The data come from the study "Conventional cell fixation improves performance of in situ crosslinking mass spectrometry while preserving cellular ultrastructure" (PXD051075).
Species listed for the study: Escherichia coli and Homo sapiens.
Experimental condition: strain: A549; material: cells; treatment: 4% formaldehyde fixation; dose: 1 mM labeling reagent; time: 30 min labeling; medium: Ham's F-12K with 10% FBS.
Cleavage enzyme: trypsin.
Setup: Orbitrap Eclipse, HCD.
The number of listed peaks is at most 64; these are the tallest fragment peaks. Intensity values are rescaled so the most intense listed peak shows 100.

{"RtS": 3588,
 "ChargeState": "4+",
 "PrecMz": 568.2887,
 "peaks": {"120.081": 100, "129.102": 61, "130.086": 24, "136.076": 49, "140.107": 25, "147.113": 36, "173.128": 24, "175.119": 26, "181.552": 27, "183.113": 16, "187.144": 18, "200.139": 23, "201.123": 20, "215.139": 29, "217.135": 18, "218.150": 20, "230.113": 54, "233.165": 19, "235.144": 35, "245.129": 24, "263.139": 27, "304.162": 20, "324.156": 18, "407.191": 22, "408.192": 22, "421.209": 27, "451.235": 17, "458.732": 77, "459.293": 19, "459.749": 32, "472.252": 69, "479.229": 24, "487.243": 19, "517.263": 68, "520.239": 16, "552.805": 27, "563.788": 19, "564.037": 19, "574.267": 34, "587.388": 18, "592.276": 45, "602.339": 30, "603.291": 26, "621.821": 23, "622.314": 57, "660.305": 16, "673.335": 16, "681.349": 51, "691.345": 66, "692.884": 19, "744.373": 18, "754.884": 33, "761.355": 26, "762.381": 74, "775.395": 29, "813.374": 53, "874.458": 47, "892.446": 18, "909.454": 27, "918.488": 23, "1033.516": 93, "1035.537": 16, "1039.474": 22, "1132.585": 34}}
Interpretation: KTC[Carbamidomethyl]TTVAFTQVN[Deamidated]SEDKGALAK
How sure: 99%
Mods: carbamidomethylation on C3 and deamidation on N12 | Formula: C96H160N26O35S | Intensity explained: 53% | Bonds covered: 11 of 20 | Species: Homo sapiens
Peak labels:
147.113 → y1 +K
218.150 → y2 +A
459.293 → y5 +GAL
587.388 → y6 +K
918.488 → y9 +SED
459.749 → y9(2+)
1033.516 → y10 +N[Deamidated]
517.263 → y10(2+)
1132.585 → y11 +V
681.349 → y13(2+) +TQ
754.884 → y14(2+) +F
592.276 → b5
691.345 → b6 +V
762.381 → b7 +A
909.454 → b8 +F
129.102 → y1-H2O
130.086 → y1-NH3
200.139 → y2-H2O
201.123 → y2-NH3
451.235 → y9-NH3(2+)
621.821 → y12-H2O(2+)
622.314 → y12-NH3(2+)
574.267 → b5-H2O
673.335 → b6-H2O
744.373 → b7-H2O
563.788 → p-H2O(4+)
564.037 → p-NH3(4+)
230.113 → internal-TQ
120.081 → imm(F)